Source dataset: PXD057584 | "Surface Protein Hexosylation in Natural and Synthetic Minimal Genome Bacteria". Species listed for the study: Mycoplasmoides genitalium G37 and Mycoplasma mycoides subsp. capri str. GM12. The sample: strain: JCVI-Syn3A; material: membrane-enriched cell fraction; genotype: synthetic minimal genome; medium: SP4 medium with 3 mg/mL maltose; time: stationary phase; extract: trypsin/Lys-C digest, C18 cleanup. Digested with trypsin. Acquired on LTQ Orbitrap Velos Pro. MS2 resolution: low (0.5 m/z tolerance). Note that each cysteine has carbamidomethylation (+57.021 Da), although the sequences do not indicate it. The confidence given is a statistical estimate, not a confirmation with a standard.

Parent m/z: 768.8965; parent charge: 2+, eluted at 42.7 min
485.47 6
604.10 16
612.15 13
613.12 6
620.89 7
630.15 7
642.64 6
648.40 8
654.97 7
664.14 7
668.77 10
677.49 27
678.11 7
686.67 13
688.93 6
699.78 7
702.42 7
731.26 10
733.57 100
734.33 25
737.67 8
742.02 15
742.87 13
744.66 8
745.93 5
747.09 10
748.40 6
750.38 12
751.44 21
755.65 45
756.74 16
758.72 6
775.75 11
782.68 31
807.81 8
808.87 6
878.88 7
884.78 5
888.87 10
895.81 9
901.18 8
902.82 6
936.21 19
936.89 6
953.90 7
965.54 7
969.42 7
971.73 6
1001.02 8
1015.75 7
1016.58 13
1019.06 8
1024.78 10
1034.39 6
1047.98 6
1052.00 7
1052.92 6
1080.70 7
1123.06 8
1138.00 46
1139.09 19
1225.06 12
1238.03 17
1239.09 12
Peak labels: 642.64 (b(5)) | 686.67 (b(12)^2+ or y(12)-H2O^2+) | 737.67 (b(6)-H2O) | 755.65 (b(6)) | 756.74 (b(6) iso1) | 782.68 (y(7)) | 895.81 (y(8)) | 1024.78 (b(9)) | 1138.00 (b(10)) | 1139.09 (b(10) iso1)
First choice: FHQTQLPTAISFF - 0.95
Elemental formula: C74H105N17O19
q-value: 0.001